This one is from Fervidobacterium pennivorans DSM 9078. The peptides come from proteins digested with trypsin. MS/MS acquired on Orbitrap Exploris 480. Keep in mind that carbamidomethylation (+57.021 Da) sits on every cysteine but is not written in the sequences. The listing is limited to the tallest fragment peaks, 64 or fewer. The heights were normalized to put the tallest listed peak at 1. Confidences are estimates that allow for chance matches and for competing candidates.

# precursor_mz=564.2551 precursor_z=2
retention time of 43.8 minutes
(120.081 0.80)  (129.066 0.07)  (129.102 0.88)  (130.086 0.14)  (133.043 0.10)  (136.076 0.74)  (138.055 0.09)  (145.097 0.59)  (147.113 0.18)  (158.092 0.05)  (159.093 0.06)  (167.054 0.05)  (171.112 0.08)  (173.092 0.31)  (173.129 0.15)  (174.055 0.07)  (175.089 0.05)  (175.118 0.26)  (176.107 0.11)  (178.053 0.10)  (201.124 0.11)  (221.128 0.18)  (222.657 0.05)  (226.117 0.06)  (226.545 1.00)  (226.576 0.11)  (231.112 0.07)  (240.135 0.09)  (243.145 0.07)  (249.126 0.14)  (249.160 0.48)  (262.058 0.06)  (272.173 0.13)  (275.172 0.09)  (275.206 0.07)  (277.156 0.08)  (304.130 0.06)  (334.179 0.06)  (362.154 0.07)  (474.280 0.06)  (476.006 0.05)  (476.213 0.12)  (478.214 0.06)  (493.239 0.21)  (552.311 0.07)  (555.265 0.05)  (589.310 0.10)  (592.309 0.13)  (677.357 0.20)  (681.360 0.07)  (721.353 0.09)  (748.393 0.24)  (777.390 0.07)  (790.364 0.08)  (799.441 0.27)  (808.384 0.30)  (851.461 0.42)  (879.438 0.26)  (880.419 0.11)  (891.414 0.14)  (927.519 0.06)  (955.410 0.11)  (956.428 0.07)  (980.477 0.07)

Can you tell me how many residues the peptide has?
Its length is 9 residues.

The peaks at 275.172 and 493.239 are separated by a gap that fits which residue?
Taking the difference yields 218.067, in agreement with tryptophan (W) with dioxidation, residue mass 218.069.

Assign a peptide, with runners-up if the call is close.
TAM[+15.9949]SEVW[+31.9898]QK
Match probability: 0.90
Other possibilities: n/a

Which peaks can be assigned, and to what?
y1-H2O = 129.102; y1-NH3 = 130.086; a2 = 145.097; y1 = 147.113; imm(W) = 159.093; b2 = 173.092; y2 = 275.172; y3-NH3 = 476.213; y7 2+ = 478.214; y3 = 493.239; y4 = 592.309; y5 = 721.353; y6-H2O = 790.364; y6 = 808.384; y7 = 955.410

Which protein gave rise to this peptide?
Nucleoid-associated protein Ferpe_1091 (Ferpe_1091, H9UCF3), residues 92 to 100.

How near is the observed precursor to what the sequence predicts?
The calculated value is m/z 564.2555, and the resulting error is -0.7 ppm.

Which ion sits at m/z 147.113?
At m/z 147.113: y1, corresponding to the last residue (K), charge 1+.

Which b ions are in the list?
b2.